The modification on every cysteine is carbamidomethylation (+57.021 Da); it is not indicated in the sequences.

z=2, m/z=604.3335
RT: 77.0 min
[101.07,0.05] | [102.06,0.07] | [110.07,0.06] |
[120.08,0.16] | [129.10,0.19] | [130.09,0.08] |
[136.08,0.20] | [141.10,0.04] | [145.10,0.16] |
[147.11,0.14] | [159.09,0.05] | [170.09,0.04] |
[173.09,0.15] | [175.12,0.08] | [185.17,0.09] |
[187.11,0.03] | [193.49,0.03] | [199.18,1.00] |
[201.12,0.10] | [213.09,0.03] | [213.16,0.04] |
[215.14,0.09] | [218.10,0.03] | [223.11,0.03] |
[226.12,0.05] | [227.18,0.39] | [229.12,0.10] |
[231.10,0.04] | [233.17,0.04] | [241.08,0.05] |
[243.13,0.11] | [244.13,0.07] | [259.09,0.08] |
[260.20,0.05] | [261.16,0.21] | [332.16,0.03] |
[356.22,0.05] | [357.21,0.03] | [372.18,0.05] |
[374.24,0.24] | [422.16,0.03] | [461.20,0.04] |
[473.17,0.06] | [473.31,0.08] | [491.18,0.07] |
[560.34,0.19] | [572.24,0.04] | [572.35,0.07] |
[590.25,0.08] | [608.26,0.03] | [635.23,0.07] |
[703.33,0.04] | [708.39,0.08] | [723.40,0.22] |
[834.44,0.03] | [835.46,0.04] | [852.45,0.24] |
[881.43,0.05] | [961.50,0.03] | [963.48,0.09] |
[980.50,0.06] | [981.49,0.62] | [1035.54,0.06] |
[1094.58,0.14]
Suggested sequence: LLEEYSVLNK
P(correct): 99%
Alternative assignments: none
Modifications: none; Precursor mass error: +2.4 ppm; Bonds covered: 9 of 9; Protein match: CAAX prenyl protease 1 homolog (ZMPSTE24, O75844); Protein positions: 283-292; Protein's organism: Homo sapiens; Order taken from the database: none
Ion assignments: a2 at 199.18, y8 at 981.49, b2 at 227.18, y7 at 852.45, y3 at 374.24, y6 at 723.40, y2 at 261.16, imm(Y) at 136.08, y5 at 560.34, y1-H2O at 129.10, y9 at 1094.58, y1 at 147.11, int(LE) at 243.13, int(LE-CO) at 215.14, y8-H2O at 963.48, int(VL-CO) at 185.17, y4 at 473.31, int(EE) at 259.09, y1-NH3 at 130.09, imm(E) at 102.06, y2-NH3 at 244.13, b3 at 356.22, int(LEE) at 372.18, int(EE-H2O) at 241.08, int(VL) at 213.16, int(EE-CO) at 231.10, int(SV) at 187.11, int(EEY) at 422.16, y3-NH3 at 357.21

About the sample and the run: The sample comes from Homo sapiens. The peptide ions were fragmented by HCD.